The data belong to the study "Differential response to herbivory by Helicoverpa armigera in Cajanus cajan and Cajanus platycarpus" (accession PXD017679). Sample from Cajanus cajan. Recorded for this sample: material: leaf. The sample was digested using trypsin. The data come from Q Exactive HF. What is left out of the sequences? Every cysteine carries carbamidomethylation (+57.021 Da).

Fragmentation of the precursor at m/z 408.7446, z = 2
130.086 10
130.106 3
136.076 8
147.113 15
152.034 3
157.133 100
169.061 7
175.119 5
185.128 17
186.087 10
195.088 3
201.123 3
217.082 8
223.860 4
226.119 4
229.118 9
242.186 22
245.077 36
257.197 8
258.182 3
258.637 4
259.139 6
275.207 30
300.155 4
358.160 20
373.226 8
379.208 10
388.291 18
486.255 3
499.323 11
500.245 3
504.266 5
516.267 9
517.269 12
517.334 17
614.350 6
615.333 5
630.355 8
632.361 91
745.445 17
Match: ALDELKK - very high, 99%
Mods: none
Monoisotopic mass: 815.4753 Da
Mass error: -0.8 ppm
Intensity explained: 82%
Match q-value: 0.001
Precursor neutral mass: 815.475 Da
Assignments: y1 147.113, y2 275.207, y3 388.291, y4 517.334, y5 632.361, y6 745.445, y6²⁺ 373.226, b2 185.128, b3 300.155, y1-NH3 130.086, y2-H2O 257.197, y2-NH3 258.182, y4-H2O 499.323, y5-H2O 614.350, y5-NH3 615.333, a2 157.133, int LD-CO 201.123, int DE-CO 217.082, int LD 229.118, int LK 242.186, int DE 245.077, int LDE 358.160, int DELK 486.255